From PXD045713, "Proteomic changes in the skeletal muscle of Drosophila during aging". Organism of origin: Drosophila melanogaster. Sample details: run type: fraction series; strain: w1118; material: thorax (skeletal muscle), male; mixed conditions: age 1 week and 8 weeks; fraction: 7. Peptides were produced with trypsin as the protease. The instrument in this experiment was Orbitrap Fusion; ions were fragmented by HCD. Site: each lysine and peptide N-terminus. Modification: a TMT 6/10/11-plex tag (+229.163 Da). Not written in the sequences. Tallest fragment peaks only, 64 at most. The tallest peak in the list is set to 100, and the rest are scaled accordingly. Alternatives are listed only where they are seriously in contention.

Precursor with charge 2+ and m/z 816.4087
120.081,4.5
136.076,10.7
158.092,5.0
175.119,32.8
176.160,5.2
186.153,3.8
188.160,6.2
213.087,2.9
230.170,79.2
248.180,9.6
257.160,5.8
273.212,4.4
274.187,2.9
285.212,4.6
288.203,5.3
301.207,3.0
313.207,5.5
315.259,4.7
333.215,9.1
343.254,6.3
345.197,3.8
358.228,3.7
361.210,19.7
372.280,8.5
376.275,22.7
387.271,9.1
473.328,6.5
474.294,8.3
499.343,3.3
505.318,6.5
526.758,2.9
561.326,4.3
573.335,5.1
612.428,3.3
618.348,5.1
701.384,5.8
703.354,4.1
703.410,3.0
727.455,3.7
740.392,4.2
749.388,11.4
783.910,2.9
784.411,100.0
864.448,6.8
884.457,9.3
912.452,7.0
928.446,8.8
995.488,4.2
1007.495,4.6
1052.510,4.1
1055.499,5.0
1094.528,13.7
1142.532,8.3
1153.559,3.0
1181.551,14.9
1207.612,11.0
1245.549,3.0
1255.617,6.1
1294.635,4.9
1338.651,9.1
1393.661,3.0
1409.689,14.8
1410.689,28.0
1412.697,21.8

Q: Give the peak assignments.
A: y1 +R (175.119), y2 +V (274.187), y3 +L (387.271), y5 +GE (573.335), b1 +M (361.210), b2 +I (474.294), b3 +S (561.326), b4 +G (618.348), b5 +M (749.388), b6 +Y (912.452), b9 +M(ox)GE (1245.549), y1-NH3 (158.092), y2-NH3 (257.160), y9-CH4SO (1007.495), y10-CH4SO (1094.528), y11-CH4SO (1207.612), b7-CH4SO (995.488), b8-CH4SO (1052.510), b9-CH4SO (1181.551), b10-CH4SO (1294.635), a1 (333.215), a6 (884.457), parent-CH4SO(2+) (784.411), immonium Y (136.076), intact tag (230.170)

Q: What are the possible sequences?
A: MISGMYM(ox)GELVR (95%)

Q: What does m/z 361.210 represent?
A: The annotation at m/z 361.210 is b1, which stands for the first residue (M), charge 1+.

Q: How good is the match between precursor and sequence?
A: Theoretical m/z = 816.4115, thus error = -3.4 ppm.

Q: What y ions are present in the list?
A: y1, y2, y3 and y5.

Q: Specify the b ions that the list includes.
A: b1, b2, b3, b4, b5, b6 and b9.